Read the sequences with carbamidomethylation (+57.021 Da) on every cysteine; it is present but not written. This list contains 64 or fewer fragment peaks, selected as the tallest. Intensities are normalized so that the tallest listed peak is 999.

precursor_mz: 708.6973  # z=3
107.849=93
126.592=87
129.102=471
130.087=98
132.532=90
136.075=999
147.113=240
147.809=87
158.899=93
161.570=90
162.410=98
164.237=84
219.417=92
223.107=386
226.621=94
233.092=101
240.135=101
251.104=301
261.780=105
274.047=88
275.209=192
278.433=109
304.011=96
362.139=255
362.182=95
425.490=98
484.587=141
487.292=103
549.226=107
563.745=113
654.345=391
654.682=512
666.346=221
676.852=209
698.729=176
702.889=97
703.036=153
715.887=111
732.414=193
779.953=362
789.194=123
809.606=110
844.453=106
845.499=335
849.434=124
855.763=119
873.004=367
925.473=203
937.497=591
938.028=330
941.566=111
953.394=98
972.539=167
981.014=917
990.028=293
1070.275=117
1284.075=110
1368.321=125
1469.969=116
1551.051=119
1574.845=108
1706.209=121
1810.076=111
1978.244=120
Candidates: {"YSESVKEAQEKLEQAEKK": "high"}
PTMs: none; Elemental formula: C91H150N24O34; Mass error: -2.1 ppm; Matched intensity: 46%; Protein match: Tropomyosin beta chain (TPM2, P07951); Stretches of unproven order: E3-K6, E7-E10, K11-E16
Peak labels: {"129.102": "y1-H2O", "130.087": "y1-NH3", "136.075": "immonium Y", "147.113": "y1", "223.107": "a2", "233.092": "b2-H2O", "251.104": "b2", "275.209": "y2", "362.139": "b3-H2O", "487.292": "y8++", "654.345": "y17+++", "654.682": "y17+++ isotope", "703.036": "precursor-NH3+++", "715.887": "y12++", "937.497": "y16++", "981.014": "y17++"}

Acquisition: This one is from Homo sapiens. Enzyme used for proteolysis: trypsin. Fragmentation method: HCD.